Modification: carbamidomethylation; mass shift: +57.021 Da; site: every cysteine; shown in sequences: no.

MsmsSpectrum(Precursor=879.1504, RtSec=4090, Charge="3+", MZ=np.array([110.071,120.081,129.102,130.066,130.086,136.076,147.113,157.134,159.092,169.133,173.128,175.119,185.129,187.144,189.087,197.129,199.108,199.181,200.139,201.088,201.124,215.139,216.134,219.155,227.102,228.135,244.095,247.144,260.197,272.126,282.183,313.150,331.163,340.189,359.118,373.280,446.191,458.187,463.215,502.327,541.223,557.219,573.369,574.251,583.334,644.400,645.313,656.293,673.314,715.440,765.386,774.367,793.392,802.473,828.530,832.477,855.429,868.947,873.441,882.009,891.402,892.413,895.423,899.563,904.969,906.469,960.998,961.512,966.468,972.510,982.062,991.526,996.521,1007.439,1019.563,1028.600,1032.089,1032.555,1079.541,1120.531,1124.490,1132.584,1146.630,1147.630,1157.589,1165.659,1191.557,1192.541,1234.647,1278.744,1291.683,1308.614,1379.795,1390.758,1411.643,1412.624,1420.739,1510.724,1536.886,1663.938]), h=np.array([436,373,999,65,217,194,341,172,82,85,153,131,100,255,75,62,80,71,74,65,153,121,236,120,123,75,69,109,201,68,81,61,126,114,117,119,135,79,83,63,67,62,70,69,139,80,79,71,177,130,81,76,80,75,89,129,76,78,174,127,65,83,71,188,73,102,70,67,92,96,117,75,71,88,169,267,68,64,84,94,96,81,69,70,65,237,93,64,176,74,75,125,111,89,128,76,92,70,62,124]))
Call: SKDDQVTVVGAGVTLHEALAAAELLK
Estimated confidence: almost certain, 99%
Elemental formula: C115H195N31O39
Theoretical neutral mass: 2634.4228 Da
Precursor mass error: +2.5 ppm
Protein: Transketolase (TKT, G1TAH7)
Protein positions: 498-523
Annotated peaks:
129.102 → y(1)-H2O+
110.071 → imm H
147.113 → y(1)+
1028.600 → y(10)+
187.144 → y(3)++
1165.659 → y(11)+
216.134 → b(2)+
130.086 → y(1)-NH3+
260.197 → y(2)+
899.563 → y(9)+
673.314 → b(6)+
873.441 → b(8)+
157.134 → int(AL-CO)
173.128 → int(VT-CO)
201.124 → int(VT)
583.334 → y(11)++
446.191 → b(4)+
715.440 → y(7)+
832.477 → y(17)++
882.009 → y(18)++
331.163 → b(3)+
1663.938 → y(17)+
215.139 → int(TL)
373.280 → y(3)+
982.062 → y(20)++
359.118 → int(DDQ)
1379.795 → y(13)+
185.129 → int(AL)
972.510 → b(9)+
828.530 → y(8)+
644.400 → y(6)+
199.108 → b(2)-NH3+
458.187 → int(DDQV)
868.947 → b(17)++
774.367 → b(7)+
855.429 → b(8)-H2O+
228.135 → int(QV)
1278.744 → y(12)+
200.139 → int(QV-CO)
656.293 → b(6)-NH3+
996.521 → b(20)++
960.998 → b(19)++
573.369 → y(5)+
244.095 → int(DQ)
574.251 → b(5)+
272.126 → int(AAE)
201.088 → int(EA)
1157.589 → b(12)+
502.327 → y(4)+
557.219 → b(5)-NH3+
197.129 → int(TL-H2O)
313.150 → b(3)-H2O+

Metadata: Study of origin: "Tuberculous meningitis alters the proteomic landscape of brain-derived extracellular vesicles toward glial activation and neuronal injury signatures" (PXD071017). The sample material stems from Oryctolagus cuniculus. The sample: material: brain-derived extracellular vesicles. Enzyme: trypsin. Mass spectrometer used: Orbitrap Exploris 240.